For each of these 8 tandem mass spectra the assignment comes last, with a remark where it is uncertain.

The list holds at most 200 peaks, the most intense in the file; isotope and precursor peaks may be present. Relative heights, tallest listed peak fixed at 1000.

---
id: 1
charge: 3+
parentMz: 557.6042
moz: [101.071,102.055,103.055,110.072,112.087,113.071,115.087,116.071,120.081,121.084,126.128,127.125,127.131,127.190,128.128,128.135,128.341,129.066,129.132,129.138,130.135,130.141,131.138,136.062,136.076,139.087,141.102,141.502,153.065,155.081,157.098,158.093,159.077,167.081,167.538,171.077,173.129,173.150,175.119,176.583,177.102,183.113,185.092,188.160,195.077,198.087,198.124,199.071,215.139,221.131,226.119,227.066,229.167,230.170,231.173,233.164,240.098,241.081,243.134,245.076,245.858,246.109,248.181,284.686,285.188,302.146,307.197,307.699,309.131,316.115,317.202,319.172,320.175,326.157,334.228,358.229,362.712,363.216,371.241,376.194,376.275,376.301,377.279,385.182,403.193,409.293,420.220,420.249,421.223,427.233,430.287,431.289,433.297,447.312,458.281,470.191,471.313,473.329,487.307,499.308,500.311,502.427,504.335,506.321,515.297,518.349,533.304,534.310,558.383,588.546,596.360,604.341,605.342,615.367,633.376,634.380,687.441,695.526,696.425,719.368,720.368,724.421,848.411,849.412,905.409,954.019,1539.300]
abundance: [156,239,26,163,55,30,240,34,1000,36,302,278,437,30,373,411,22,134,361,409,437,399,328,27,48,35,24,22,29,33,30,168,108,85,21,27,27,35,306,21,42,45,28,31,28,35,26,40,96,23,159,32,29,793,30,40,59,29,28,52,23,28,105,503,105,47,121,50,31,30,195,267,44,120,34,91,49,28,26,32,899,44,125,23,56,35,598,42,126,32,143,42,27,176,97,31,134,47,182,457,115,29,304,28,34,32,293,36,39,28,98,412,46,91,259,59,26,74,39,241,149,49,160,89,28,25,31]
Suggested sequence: [TMT6plex]-SLS[Phospho]PQEDALTGSR via the M+1 peak
Confidence in the match: very high
Peaks accounted for:
m/z 101.071: imm. Q
m/z 102.055: imm. E
m/z 112.087: imm. R-NH3
m/z 126.128: reporter ion
m/z 127.125: reporter ion
m/z 127.131: reporter ion
m/z 128.128: reporter ion
m/z 128.135: reporter ion
m/z 129.132: reporter ion
m/z 129.138: reporter ion
m/z 130.135: reporter ion
m/z 130.141: reporter ion
m/z 131.138: reporter ion
m/z 158.093: y1-NH3
m/z 175.119: y1
m/z 230.170: whole tag
m/z 231.173: whole tag isotope
m/z 246.109: int. TGS
m/z 302.146: y3-NH3
m/z 316.115: int. EDA
m/z 317.202: b1
m/z 319.172: y3
m/z 320.175: y3 isotope
m/z 403.193: y4-NH3
m/z 420.220: y4
m/z 421.223: y4 isotope
m/z 430.287: b2
m/z 431.289: b2 isotope
m/z 470.191: int. PQED
m/z 499.308: b3-H3PO4
m/z 500.311: b3-H3PO4 isotope
m/z 515.297: y5-H2O
m/z 533.304: y5
m/z 534.310: y5 isotope
m/z 596.360: b4-H3PO4
m/z 604.341: y6
m/z 605.342: y6 isotope
m/z 719.368: y7
m/z 720.368: y7 isotope
m/z 724.421: b5-H3PO4
m/z 848.411: y8
m/z 849.412: y8 isotope

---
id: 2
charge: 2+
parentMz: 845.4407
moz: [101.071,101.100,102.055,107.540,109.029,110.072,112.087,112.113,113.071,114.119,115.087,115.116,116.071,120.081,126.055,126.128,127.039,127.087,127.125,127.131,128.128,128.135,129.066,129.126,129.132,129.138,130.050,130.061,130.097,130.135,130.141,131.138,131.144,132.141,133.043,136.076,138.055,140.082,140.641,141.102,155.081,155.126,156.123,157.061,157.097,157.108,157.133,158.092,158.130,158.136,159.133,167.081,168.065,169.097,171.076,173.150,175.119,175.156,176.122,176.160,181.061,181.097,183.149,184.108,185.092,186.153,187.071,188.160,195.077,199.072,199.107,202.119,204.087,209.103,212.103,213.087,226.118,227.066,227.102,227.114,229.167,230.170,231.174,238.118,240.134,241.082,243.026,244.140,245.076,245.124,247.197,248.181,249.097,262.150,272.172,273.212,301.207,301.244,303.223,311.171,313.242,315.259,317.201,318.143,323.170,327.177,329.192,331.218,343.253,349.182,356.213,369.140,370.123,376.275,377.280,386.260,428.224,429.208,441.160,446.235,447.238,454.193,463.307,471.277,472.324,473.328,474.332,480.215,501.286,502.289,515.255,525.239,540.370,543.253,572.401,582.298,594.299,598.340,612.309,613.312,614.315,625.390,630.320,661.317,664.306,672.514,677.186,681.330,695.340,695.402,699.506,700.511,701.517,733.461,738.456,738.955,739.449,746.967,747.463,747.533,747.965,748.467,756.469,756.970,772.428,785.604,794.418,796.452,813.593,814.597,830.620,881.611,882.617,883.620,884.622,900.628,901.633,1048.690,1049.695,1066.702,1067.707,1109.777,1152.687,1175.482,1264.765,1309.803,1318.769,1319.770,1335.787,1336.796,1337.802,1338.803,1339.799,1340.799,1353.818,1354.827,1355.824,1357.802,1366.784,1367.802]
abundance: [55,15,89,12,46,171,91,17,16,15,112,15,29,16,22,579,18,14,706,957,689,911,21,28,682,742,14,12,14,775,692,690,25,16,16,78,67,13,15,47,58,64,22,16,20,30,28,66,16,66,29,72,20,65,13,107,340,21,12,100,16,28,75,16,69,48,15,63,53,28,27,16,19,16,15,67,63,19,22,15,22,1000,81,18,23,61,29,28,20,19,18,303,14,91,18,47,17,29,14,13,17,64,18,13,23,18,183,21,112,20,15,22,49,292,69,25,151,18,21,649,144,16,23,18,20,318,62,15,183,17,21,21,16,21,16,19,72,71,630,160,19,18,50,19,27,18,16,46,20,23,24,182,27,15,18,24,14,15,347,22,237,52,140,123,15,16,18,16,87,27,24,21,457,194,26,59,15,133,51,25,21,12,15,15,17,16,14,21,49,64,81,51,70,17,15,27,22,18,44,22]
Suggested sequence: [TMT6plex]-LK[TMT6plex]LS[Phospho]PS[Phospho]PSSR
Confidence in the match: very high
Peaks accounted for:
m/z 112.087: imm. R-NH3
m/z 126.128: reporter ion
m/z 127.125: reporter ion
m/z 127.131: reporter ion
m/z 128.128: reporter ion
m/z 128.135: reporter ion
m/z 129.126: reporter ion
m/z 129.132: reporter ion
m/z 129.138: reporter ion
m/z 130.135: reporter ion
m/z 130.141: reporter ion
m/z 131.138: reporter ion
m/z 131.144: reporter ion
m/z 132.141: reporter ion isotope
m/z 157.108: y1-H2O
m/z 158.092: y1-NH3
m/z 175.119: y1
m/z 176.122: y1 isotope
m/z 230.170: whole tag
m/z 231.174: whole tag isotope
m/z 244.140: y2-H2O
m/z 245.124: y2-NH3
m/z 262.150: y2
m/z 315.259: a1
m/z 343.253: b1
m/z 349.182: y3
m/z 428.224: y4-H2O
m/z 429.208: y4-NH3
m/z 446.235: y4
m/z 447.238: y4 isotope
m/z 515.255: y5-H3PO4
m/z 612.309: y6-H3PO4
m/z 613.312: y6-H3PO4 isotope
m/z 614.315: y6-H3PO4 2nd isotope
m/z 672.514: a2
m/z 700.511: b2
m/z 701.517: b2 isotope
m/z 785.604: a3
m/z 796.452: parent-H3PO4++
m/z 813.593: b3
m/z 814.597: b3 isotope
m/z 882.617: b4-H3PO4
m/z 883.620: b4-H3PO4 isotope
m/z 884.622: b4-H3PO4 2nd isotope

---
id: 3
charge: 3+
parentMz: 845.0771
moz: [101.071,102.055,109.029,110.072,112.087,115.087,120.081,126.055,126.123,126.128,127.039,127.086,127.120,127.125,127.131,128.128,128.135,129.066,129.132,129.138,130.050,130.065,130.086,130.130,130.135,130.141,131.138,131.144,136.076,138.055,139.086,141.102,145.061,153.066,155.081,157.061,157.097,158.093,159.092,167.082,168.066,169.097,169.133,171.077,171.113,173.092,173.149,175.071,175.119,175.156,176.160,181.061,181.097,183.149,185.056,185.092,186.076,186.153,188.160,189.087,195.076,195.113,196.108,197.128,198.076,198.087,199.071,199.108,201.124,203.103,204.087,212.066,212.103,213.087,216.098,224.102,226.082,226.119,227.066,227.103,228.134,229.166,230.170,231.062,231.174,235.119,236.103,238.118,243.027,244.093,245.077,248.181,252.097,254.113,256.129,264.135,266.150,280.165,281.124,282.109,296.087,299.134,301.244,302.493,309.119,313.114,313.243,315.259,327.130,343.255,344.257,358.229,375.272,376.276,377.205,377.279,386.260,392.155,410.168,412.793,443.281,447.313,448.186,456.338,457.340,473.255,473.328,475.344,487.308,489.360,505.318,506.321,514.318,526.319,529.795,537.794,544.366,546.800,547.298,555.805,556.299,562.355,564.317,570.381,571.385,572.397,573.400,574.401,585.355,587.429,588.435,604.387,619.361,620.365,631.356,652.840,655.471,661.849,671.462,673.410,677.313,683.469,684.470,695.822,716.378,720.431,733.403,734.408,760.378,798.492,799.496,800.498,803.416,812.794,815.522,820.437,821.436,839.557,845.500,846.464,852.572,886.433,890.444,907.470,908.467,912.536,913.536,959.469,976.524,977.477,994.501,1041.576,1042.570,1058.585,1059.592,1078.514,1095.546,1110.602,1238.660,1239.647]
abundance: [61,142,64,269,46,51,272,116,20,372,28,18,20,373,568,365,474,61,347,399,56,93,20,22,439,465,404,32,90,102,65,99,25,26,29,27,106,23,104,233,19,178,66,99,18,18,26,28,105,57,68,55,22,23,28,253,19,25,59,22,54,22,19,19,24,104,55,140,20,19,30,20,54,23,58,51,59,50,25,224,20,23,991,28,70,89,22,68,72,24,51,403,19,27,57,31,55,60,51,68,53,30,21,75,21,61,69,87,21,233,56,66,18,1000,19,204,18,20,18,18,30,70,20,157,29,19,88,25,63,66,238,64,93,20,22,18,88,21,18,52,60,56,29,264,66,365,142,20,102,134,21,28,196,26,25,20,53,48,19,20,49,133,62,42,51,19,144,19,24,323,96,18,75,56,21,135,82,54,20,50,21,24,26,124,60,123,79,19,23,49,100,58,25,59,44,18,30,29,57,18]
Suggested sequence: none found

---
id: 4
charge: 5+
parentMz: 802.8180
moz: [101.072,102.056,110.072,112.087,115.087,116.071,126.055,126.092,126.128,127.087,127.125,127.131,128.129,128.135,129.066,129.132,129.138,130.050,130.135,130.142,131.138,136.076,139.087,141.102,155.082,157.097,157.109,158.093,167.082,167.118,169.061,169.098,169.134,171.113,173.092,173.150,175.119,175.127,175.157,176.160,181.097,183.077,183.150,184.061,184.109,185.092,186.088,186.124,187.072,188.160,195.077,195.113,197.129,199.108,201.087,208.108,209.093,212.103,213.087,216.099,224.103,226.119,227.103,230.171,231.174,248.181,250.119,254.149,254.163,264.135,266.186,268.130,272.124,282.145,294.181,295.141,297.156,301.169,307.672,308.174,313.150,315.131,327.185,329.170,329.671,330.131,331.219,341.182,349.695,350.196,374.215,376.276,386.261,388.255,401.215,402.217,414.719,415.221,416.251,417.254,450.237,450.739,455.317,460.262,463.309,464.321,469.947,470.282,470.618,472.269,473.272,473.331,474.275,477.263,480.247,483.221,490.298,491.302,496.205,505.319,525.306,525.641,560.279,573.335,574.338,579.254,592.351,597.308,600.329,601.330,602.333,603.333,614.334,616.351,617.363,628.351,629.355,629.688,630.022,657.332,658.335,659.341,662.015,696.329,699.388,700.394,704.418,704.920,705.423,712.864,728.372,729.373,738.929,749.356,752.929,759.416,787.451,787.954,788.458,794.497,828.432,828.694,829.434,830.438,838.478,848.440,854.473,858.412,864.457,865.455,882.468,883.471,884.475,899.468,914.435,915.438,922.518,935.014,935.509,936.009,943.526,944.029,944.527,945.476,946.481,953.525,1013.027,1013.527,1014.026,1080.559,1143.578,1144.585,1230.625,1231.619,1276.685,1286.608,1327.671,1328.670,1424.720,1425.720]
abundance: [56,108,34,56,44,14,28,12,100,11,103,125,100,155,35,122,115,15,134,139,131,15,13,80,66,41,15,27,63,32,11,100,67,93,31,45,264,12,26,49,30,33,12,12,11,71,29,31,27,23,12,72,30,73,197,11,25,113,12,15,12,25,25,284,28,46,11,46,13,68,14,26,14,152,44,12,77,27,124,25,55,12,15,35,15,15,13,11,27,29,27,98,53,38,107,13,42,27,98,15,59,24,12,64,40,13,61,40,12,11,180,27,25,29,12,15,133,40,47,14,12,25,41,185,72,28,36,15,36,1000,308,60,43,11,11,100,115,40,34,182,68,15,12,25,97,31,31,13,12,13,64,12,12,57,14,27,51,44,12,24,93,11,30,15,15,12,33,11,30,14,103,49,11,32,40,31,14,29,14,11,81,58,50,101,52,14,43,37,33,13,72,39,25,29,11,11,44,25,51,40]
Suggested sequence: none found

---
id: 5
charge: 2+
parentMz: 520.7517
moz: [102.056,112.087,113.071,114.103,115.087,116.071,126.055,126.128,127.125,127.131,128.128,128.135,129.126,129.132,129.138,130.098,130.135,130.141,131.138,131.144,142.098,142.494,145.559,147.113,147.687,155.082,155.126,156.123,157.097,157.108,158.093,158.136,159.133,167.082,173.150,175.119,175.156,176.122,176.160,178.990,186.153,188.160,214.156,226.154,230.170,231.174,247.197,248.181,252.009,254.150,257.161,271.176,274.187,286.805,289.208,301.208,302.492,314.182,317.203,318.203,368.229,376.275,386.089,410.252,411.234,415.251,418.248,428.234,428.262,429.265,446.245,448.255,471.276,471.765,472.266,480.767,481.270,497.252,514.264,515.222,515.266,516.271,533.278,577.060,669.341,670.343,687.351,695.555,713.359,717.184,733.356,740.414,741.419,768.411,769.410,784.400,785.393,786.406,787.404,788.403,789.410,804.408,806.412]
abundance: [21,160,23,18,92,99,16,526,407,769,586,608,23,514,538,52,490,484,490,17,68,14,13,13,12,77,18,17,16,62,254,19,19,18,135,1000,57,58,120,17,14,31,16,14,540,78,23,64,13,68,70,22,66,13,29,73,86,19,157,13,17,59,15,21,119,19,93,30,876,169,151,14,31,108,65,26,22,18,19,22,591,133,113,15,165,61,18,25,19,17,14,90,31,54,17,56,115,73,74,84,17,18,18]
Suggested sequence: [TMT6plex]-SES[Phospho]PGVR
Confidence in the match: very high
Peaks accounted for:
m/z 102.056: imm. E
m/z 112.087: imm. R-NH3
m/z 126.128: reporter ion
m/z 127.125: reporter ion
m/z 127.131: reporter ion
m/z 128.128: reporter ion
m/z 128.135: reporter ion
m/z 129.126: reporter ion
m/z 129.132: reporter ion
m/z 129.138: reporter ion
m/z 130.135: reporter ion
m/z 130.141: reporter ion
m/z 131.138: reporter ion
m/z 131.144: reporter ion
m/z 155.082: int. PG
m/z 157.097: int. GV
m/z 157.108: y1-H2O
m/z 158.093: y1-NH3
m/z 175.119: y1
m/z 176.122: y1 isotope
m/z 230.170: whole tag
m/z 231.174: whole tag isotope
m/z 254.150: int. PGV
m/z 257.161: y2-NH3
m/z 274.187: y2
m/z 289.208: a1
m/z 314.182: y3-NH3
m/z 317.203: b1
m/z 318.203: b1 isotope
m/z 410.252: y4-H2O
m/z 411.234: y4-NH3
m/z 418.248: a2
m/z 428.234: b2-H2O
m/z 428.262: y4
m/z 429.265: y4 isotope
m/z 446.245: b2
m/z 471.765: parent-H3PO4++
m/z 472.266: parent-H3PO4++ isotope
m/z 515.266: b3-H3PO4
m/z 516.271: b3-H3PO4 isotope
m/z 669.341: b5-H3PO4
m/z 670.343: b5-H3PO4 isotope
m/z 768.411: b6-H3PO4
m/z 769.410: b6-H3PO4 isotope

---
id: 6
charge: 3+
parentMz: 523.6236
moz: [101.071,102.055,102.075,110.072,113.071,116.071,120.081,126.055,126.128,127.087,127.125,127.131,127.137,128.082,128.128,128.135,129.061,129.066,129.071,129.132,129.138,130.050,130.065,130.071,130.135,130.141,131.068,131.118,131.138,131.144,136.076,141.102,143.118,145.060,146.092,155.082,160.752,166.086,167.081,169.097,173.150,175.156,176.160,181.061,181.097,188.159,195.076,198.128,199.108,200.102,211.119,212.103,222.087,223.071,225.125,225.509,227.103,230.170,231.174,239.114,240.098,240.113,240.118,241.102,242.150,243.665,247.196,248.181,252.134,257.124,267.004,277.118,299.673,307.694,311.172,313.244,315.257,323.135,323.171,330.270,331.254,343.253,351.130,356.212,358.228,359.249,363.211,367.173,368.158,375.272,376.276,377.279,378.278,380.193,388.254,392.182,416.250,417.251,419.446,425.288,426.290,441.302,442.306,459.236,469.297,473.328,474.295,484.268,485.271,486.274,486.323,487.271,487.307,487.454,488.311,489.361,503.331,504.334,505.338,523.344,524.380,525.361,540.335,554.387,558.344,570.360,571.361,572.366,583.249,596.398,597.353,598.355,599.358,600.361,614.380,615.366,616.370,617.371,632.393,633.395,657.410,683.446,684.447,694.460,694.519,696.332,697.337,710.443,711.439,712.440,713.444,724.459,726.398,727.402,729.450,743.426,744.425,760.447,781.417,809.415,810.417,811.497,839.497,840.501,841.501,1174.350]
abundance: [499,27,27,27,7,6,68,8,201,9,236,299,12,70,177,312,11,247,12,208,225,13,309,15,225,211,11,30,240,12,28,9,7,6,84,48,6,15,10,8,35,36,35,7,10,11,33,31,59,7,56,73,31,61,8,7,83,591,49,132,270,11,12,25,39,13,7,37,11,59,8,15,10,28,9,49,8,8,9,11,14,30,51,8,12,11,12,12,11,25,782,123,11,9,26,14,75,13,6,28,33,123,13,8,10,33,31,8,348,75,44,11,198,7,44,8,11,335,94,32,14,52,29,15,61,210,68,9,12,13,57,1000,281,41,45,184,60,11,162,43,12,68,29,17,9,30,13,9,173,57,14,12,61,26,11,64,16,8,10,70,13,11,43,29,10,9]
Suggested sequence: [TMT6plex]-WS[Phospho]LLQQQK[TMT6plex]
Confidence in the match: very high
Peaks accounted for:
m/z 101.071: imm. Q
m/z 102.075: imm. Q isotope
m/z 126.128: reporter ion
m/z 127.125: reporter ion
m/z 127.131: reporter ion
m/z 127.137: reporter ion
m/z 128.128: reporter ion
m/z 128.135: reporter ion
m/z 129.132: reporter ion
m/z 129.138: reporter ion
m/z 130.135: reporter ion
m/z 130.141: reporter ion
m/z 131.138: reporter ion
m/z 131.144: reporter ion
m/z 230.170: whole tag
m/z 231.174: whole tag isotope
m/z 242.150: int. LQ
m/z 257.124: int. QQ
m/z 359.249: y1-NH3
m/z 376.276: y1
m/z 377.279: y1 isotope
m/z 378.278: y1 2nd isotope
m/z 388.254: a1
m/z 416.250: b1
m/z 417.251: b1 isotope
m/z 485.271: b2-H3PO4
m/z 486.274: b2-H3PO4 isotope
m/z 486.323: y2-H2O
m/z 487.271: b2-H3PO4 2nd isotope
m/z 487.307: y2-NH3
m/z 488.311: y2-NH3 isotope
m/z 504.334: y2
m/z 505.338: y2 isotope
m/z 583.249: b2
m/z 598.355: b3-H3PO4
m/z 599.358: b3-H3PO4 isotope
m/z 600.361: b3-H3PO4 2nd isotope
m/z 614.380: y3-H2O
m/z 615.366: y3-NH3
m/z 616.370: y3-NH3 isotope
m/z 617.371: y3-NH3 2nd isotope
m/z 632.393: y3
m/z 633.395: y3 isotope
m/z 696.332: b3
m/z 697.337: b3 isotope
m/z 711.439: b4-H3PO4
m/z 712.440: b4-H3PO4 isotope
m/z 713.444: b4-H3PO4 2nd isotope
m/z 743.426: y4-NH3
m/z 744.425: y4-NH3 isotope
m/z 760.447: y4
m/z 781.417: a4
m/z 809.415: b4
m/z 810.417: b4 isotope
m/z 839.497: b5-H3PO4
m/z 840.501: b5-H3PO4 isotope
m/z 841.501: b5-H3PO4 2nd isotope

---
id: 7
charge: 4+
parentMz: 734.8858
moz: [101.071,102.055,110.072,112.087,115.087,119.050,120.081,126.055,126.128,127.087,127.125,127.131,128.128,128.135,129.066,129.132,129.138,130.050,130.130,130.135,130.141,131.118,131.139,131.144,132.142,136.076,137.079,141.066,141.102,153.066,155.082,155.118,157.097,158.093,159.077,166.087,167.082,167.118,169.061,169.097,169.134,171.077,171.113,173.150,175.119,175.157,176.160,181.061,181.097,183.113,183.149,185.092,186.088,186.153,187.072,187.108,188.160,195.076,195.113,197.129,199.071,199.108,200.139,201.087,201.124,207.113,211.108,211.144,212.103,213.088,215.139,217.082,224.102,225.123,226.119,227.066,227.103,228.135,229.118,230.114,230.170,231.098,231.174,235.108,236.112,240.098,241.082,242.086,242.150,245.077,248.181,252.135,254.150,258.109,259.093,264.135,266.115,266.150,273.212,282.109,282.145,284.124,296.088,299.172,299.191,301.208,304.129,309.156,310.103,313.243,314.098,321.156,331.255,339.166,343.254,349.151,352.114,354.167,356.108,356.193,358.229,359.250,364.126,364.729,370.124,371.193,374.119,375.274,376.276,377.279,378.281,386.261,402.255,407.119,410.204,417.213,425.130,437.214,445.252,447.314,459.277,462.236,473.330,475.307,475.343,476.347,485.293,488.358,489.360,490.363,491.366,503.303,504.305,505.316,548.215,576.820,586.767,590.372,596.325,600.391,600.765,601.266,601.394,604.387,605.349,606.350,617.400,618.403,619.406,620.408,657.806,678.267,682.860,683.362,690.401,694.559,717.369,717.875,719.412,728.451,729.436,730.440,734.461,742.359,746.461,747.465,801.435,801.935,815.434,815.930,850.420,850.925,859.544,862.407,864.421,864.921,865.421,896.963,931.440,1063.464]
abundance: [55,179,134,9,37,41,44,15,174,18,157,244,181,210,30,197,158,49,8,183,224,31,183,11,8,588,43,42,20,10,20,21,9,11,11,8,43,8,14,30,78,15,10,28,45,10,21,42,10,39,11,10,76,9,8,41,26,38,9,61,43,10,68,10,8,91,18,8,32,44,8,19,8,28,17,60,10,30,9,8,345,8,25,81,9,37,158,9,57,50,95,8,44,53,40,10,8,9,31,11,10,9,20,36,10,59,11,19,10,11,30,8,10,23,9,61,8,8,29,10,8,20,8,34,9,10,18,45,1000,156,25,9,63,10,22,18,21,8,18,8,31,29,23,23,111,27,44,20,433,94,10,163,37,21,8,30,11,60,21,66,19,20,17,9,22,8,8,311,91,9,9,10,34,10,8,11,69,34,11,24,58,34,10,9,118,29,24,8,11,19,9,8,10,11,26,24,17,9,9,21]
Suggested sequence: [TMT6plex]-ATTPPNQGRPDS[Phospho]PVYANLQELK[TMT6plex] via the M+2 peak
Confidence in the match: very high
Peaks accounted for:
m/z 101.071: imm. Q
m/z 102.055: imm. E
m/z 112.087: imm. R-NH3
m/z 126.128: reporter ion
m/z 127.125: reporter ion
m/z 127.131: reporter ion
m/z 128.128: reporter ion
m/z 128.135: reporter ion
m/z 129.132: reporter ion
m/z 129.138: reporter ion
m/z 130.130: reporter ion
m/z 130.135: reporter ion
m/z 130.141: reporter ion
m/z 131.139: reporter ion
m/z 131.144: reporter ion
m/z 132.142: reporter ion isotope
m/z 136.076: imm. Y
m/z 137.079: imm. Y isotope
m/z 158.093: int. QG-CO
m/z 167.118: int. PP-CO
m/z 169.134: int. PV-CO
m/z 171.113: int. TP-CO
m/z 181.097: int. TP-H2O
m/z 185.092: int. PD-CO
m/z 186.088: int. QG
m/z 195.113: int. PP
m/z 197.129: int. PV
m/z 199.108: int. TP
m/z 200.139: int. NL-CO
m/z 207.113: int. YA-CO
m/z 212.103: int. PN
m/z 213.088: int. PD
m/z 228.135: int. NL
m/z 230.114: int. QE-CO
m/z 230.170: whole tag
m/z 231.174: whole tag isotope
m/z 235.108: int. YA
m/z 236.112: int. YA isotope
m/z 240.098: int. QE-H2O
m/z 242.150: int. LQ
m/z 258.109: int. QE
m/z 273.212: a1
m/z 299.172: int. ANL
m/z 301.208: b1
m/z 309.156: int. PPN
m/z 349.151: int. YAN
m/z 356.193: int. NLQ
m/z 359.250: y1-NH3
m/z 364.126: int. S[Phospho]PV
m/z 364.729: y4-H2O++
m/z 371.193: int. LQE
m/z 376.276: y1
m/z 377.279: y1 isotope
m/z 378.281: y1 2nd isotope
m/z 402.255: b2
m/z 410.204: int. TPPN
m/z 437.214: int. PPNQ
m/z 462.236: int. YANL
m/z 475.307: a3
m/z 485.293: b3-H2O
m/z 489.360: y2
m/z 490.363: y2 isotope
m/z 491.366: y2 2nd isotope
m/z 503.303: b3
m/z 504.305: b3 isotope
m/z 505.316: b3 2nd isotope
m/z 576.820: b9++
m/z 600.391: y3-H2O
m/z 601.394: y3-H2O isotope
m/z 618.403: y3
m/z 619.406: y3 isotope
m/z 620.408: y3 2nd isotope
m/z 682.860: b11++
m/z 683.362: b11++ isotope
m/z 717.369: b12-H3PO4++
m/z 717.875: b12-H3PO4++ isotope
m/z 728.451: y4-H2O
m/z 729.436: y4-NH3
m/z 730.440: y4-NH3 isotope
m/z 746.461: y4
m/z 747.465: y4 isotope
m/z 815.434: b14-H3PO4++
m/z 815.930: b14-H3PO4++ isotope
m/z 859.544: y5
m/z 864.421: b14++
m/z 864.921: b14++ isotope
m/z 865.421: b14++ 2nd isotope
m/z 896.963: b15-H3PO4++

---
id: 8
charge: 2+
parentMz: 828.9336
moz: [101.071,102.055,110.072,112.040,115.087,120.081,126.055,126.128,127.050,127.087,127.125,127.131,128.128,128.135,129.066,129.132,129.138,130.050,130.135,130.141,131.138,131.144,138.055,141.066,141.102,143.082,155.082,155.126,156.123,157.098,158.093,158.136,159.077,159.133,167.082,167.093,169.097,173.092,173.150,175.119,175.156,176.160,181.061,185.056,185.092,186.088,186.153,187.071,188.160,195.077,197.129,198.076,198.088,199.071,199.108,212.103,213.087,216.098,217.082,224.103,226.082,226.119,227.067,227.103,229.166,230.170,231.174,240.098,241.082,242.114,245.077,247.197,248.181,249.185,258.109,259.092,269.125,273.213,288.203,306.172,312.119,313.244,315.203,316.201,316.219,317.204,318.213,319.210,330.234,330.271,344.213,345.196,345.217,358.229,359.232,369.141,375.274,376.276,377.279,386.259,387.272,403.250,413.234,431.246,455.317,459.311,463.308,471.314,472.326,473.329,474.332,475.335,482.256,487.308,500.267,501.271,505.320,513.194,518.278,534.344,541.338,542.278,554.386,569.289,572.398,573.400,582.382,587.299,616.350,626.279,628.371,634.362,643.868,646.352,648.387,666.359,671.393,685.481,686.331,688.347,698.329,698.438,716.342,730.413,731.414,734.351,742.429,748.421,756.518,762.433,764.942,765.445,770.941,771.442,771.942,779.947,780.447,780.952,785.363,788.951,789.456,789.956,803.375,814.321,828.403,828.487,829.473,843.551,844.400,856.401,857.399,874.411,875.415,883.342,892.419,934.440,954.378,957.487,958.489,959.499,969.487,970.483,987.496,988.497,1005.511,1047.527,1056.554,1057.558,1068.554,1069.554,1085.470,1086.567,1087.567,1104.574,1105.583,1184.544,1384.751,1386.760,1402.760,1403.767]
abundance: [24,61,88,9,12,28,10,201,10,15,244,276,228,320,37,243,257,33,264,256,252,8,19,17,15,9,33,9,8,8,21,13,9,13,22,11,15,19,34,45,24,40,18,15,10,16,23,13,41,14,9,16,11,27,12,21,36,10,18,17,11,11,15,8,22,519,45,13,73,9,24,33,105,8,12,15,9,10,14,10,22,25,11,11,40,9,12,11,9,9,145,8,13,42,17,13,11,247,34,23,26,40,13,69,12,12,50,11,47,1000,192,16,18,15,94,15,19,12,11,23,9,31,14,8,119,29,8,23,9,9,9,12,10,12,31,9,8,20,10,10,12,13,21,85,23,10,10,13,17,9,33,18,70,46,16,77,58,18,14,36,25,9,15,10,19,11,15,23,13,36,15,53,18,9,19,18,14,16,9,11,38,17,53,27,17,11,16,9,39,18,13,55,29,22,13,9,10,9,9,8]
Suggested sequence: [TMT6plex]-NSS[Phospho]SESAIVPK[TMT6plex]
Confidence in the match: moderate
Other candidates: [TMT6plex]-NSSS[Phospho]ESAIVPK[TMT6plex] - very low
Localization is not certain.
Peaks accounted for under the best match:
m/z 102.055: imm. E
m/z 126.128: reporter ion
m/z 127.125: reporter ion
m/z 127.131: reporter ion
m/z 128.128: reporter ion
m/z 128.135: reporter ion
m/z 129.132: reporter ion
m/z 129.138: reporter ion
m/z 130.135: reporter ion
m/z 130.141: reporter ion
m/z 131.138: reporter ion
m/z 131.144: reporter ion
m/z 141.066: int. SA-H2O
m/z 159.077: int. SA
m/z 197.129: int. VP
m/z 199.071: int. SE-H2O
m/z 217.082: int. SE
m/z 230.170: whole tag
m/z 231.174: whole tag isotope
m/z 316.219: a1
m/z 344.213: b1
m/z 345.217: b1 isotope
m/z 376.276: y1
m/z 377.279: y1 isotope
m/z 403.250: a2
m/z 413.234: b2-H2O
m/z 431.246: b2
m/z 455.317: y2-H2O
m/z 473.329: y2
m/z 474.332: y2 isotope
m/z 475.335: y2 2nd isotope
m/z 500.267: b3-H3PO4
m/z 501.271: b3-H3PO4 isotope
m/z 554.386: y3-H2O
m/z 572.398: y3
m/z 573.400: y3 isotope
m/z 587.299: b4-H3PO4
m/z 685.481: y4
m/z 716.342: b5-H3PO4
m/z 756.518: y5
m/z 779.947: parent-H3PO4++
m/z 780.447: parent-H3PO4++ isotope
m/z 780.952: parent-H3PO4++ 2nd isotope
m/z 803.375: b6-H3PO4
m/z 814.321: b5
m/z 843.551: y6
m/z 874.411: b7-H3PO4
m/z 875.415: b7-H3PO4 isotope
m/z 883.342: b6-H2O
m/z 954.378: b7-H2O
m/z 987.496: b8-H3PO4
m/z 988.497: b8-H3PO4 isotope
m/z 1085.470: b8
m/z 1086.567: b9-H3PO4
m/z 1087.567: b9-H3PO4 isotope
m/z 1184.544: b9

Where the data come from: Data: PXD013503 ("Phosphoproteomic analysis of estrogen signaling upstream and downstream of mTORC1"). Species of origin: Homo sapiens. The peptides were measured on Q Exactive.